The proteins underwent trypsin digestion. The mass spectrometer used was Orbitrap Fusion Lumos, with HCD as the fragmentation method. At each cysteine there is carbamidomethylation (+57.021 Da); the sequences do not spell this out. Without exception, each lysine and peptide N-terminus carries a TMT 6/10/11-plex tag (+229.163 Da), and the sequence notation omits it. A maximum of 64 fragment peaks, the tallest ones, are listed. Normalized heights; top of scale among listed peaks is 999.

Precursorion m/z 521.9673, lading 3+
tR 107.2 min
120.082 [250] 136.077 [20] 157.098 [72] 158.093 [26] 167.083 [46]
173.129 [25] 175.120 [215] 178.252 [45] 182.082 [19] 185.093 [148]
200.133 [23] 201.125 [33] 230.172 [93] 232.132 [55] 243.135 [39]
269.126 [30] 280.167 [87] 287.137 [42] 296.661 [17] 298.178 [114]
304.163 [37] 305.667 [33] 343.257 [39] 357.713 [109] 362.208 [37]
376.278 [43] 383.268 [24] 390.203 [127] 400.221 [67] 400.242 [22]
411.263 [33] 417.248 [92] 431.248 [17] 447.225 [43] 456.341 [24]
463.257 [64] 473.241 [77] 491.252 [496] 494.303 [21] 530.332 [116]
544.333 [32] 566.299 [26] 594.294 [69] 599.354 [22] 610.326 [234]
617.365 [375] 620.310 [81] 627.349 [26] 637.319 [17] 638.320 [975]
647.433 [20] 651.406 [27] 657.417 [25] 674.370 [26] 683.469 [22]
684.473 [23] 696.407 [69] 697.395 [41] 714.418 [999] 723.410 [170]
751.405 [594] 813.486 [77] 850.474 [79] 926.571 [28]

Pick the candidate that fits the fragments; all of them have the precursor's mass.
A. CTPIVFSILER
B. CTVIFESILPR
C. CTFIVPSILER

C

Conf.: near certain
Peak assignments: 120.082 (immonium F); 157.098 (internal-PS-28); 158.093 (y1-17); 167.083 (internal-PS-18); 173.129 (internal-SI-28); 175.120 (y1); 185.093 (internal-PS); 201.125 (internal-SI); 230.172 (cleaved tag); 243.135 (internal-LE); 280.167 (internal-PSI-18); 287.137 (y2-17); 298.178 (internal-PSI); 304.163 (y2); 357.713 (y6(2+)); 362.208 (a1); 390.203 (b1); 400.221 (y3-17); 411.263 (internal-PSIL); 417.248 (y3); 463.257 (a2); 473.241 (b2-18); 491.252 (b2); 530.332 (y4); 599.354 (y5-18); 610.326 (a3); 617.365 (y5); 620.310 (b3-18); 638.320 (b3); 696.407 (y6-18); 697.395 (y6-17); 714.418 (y6); 723.410 (a4); 751.405 (b4); 813.486 (y7); 850.474 (b5); 926.571 (y8)